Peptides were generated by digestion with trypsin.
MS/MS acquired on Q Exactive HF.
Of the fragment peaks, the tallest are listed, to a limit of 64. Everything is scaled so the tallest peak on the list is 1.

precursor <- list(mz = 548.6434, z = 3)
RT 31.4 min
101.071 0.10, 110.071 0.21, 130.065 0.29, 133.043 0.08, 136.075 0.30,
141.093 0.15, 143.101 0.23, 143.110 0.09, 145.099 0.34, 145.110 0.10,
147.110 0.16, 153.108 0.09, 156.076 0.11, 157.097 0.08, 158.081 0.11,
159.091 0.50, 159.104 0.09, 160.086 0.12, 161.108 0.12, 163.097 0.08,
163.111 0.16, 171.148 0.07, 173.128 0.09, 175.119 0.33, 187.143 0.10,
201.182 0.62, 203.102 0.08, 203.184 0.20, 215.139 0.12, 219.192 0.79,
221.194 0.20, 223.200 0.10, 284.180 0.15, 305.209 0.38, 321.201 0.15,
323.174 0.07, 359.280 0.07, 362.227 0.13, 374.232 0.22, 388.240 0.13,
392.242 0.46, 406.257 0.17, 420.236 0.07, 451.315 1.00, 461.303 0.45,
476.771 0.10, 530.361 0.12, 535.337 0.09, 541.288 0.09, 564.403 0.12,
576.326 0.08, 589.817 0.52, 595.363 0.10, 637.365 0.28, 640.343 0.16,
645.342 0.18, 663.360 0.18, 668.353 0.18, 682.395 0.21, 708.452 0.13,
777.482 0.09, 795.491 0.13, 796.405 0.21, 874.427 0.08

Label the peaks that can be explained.
- 451.315: y1 +K[+304.2054]
- 564.403: y2 +I
- 708.452: y4 +GS
- 795.491: y5 +S
- 392.242: b1 +[+304.2054]-S
- 576.326: b3 +PS
- 663.360: b4 +S
- 777.482: y5-H2O
- 645.342: b4-H2O
- 461.303: a2
- 159.091: imm(W)
- 305.209: whole tag

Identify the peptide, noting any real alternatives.
[+304.2054]-SPSSWSGSIK[+304.2054] - 0.99